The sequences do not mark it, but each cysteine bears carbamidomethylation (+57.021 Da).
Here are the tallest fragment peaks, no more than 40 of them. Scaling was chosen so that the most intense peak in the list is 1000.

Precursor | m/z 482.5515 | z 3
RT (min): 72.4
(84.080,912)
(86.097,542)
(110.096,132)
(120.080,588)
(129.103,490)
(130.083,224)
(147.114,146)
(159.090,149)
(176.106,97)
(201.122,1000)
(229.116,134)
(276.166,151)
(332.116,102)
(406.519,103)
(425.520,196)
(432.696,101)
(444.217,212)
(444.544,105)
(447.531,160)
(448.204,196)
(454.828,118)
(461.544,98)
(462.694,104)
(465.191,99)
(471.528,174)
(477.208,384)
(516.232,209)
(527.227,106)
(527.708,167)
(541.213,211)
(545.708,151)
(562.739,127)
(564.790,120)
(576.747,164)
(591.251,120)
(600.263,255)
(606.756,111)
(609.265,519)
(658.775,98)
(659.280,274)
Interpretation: not identified
Observed mass: 1444.633 Da

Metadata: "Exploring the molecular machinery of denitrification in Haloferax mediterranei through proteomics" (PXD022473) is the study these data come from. organism=Haloferax mediterranei ATCC 33500. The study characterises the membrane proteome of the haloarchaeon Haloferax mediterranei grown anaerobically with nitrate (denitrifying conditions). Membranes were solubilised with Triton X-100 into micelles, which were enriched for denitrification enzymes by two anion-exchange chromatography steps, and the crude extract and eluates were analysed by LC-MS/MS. Experimental condition: strain: R-4 (ATCC 33500); material: membrane fraction (detergent micelles); genotype: wild type; treatment: anaerobic with 50 mM nitrate (denitrifying); time: 6 days anaerobic incubation; medium: 20% salt water with 0.5% yeast extract; extract: Triton X-100 solubilised membrane proteins; method: reversed-phase peptide LC, positive ESI QTOF, Auto MS/MS. Protease: trypsin. Fragmentation was carried out by CID.